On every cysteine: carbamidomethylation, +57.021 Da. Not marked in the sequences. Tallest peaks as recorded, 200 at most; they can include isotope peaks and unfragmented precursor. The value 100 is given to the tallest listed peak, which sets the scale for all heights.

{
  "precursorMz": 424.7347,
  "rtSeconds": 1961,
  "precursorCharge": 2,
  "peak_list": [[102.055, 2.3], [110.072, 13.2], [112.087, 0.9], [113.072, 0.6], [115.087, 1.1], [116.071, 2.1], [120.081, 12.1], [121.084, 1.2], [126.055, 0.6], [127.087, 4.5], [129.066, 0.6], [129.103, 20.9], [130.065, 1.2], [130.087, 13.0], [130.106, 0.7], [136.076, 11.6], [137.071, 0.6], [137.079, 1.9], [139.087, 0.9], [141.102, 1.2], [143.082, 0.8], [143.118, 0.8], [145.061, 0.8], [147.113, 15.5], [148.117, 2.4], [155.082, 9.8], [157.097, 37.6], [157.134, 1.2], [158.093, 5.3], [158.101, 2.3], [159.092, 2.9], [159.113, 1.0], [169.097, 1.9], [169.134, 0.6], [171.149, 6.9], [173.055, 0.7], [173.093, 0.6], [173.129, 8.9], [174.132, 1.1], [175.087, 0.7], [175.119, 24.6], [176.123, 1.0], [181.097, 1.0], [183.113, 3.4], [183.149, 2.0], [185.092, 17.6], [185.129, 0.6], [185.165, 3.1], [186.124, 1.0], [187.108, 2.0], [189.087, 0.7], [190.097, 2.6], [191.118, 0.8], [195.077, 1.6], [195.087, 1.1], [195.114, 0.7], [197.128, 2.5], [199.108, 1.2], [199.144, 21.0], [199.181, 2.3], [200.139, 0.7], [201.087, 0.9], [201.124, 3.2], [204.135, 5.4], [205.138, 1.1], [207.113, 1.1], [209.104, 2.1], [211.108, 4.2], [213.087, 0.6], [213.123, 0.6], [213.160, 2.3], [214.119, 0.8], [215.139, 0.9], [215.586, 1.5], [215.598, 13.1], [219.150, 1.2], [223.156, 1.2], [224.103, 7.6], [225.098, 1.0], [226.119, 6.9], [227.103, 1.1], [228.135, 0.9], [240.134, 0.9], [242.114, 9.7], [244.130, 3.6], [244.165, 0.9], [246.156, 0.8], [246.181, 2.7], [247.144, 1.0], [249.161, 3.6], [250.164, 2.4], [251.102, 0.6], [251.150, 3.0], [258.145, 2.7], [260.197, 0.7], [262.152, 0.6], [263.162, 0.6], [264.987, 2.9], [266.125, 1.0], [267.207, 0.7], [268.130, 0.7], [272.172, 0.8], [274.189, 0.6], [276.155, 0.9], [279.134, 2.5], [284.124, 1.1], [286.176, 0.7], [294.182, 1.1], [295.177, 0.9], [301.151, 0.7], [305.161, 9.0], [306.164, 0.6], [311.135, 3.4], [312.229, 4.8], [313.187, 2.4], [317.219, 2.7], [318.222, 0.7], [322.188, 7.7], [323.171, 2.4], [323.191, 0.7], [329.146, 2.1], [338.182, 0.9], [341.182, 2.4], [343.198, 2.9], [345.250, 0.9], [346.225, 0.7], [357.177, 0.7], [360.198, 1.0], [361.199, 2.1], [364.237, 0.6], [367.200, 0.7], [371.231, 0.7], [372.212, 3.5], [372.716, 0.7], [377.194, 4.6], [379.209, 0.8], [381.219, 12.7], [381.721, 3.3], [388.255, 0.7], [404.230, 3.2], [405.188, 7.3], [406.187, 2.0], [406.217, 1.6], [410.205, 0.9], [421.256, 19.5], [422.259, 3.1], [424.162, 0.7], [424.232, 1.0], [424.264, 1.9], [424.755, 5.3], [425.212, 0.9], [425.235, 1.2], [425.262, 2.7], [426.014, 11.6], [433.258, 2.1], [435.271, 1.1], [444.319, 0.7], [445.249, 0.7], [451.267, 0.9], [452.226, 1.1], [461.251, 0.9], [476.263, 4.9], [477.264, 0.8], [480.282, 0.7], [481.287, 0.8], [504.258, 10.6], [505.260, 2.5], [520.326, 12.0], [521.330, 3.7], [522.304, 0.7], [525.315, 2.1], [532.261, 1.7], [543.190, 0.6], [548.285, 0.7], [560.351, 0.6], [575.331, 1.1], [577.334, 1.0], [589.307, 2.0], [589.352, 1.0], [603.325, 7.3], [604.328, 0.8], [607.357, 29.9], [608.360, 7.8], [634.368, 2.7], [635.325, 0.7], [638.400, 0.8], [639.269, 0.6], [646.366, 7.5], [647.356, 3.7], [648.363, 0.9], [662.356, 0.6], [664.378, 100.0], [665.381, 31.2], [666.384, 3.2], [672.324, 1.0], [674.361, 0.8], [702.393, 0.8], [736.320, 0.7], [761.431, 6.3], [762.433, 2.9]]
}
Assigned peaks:
175.12: y1
322.19: y2
421.26: y3
520.33: y4
607.36: y5
664.38: y6
761.43: y7
381.22: y7²⁺
185.09: b2
242.11: b3
329.15: b4
158.09: y1-NH3
305.16: y2-NH3
404.23: y3-NH3
589.35: y5-H2O
295.18: y5-H2O²⁺
646.37: y6-H2O
647.36: y6-NH3
372.21: y7-H2O²⁺
224.10: b3-H2O
311.14: b4-H2O
410.21: b5-H2O
157.10: a2
214.12: a3
301.15: a4
127.09: internal PG-CO
145.06: internal GS
155.08: internal PG
159.11: internal SV-CO
169.10: internal SV-H2O
171.15: internal VV-CO
187.11: internal SV
199.14: internal VV
219.15: internal VF-CO
226.12: internal GSV-H2O
244.13: internal GSV
247.14: internal VF
286.18: internal SVV
341.18: internal PGSV
343.20: internal GSVV
112.09: imm R-NH3
120.08: imm F
121.08: imm F isotope
158.10: a2 isotope
176.12: y1 isotope
306.16: y2-NH3 isotope
323.19: y2 isotope
372.72: y7-H2O²⁺ isotope
381.72: y7²⁺ isotope
422.26: y3 isotope
521.33: y4 isotope
608.36: y5 isotope
648.36: y6-NH3 isotope
665.38: y6 isotope
666.38: y6 2nd isotope
762.43: y7 isotope
Interpretation: SPGSVVFR (prob. 0.99)
Precursor error: -0.4 ppm | Intensity explained: 59% | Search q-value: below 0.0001 | Protein match: Renin receptor (ATP6AP2, O75787) | Precursor neutral mass: 847.455 Da

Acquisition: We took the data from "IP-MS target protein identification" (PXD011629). Sample details: material: SDS-PAGE gel band of immunoprecipitate; treatment: immunoprecipitation with monoclonal antibody; extract: antibody pull-down, in-gel digest. Enzyme: trypsin. Precursors were fragmented using HCD.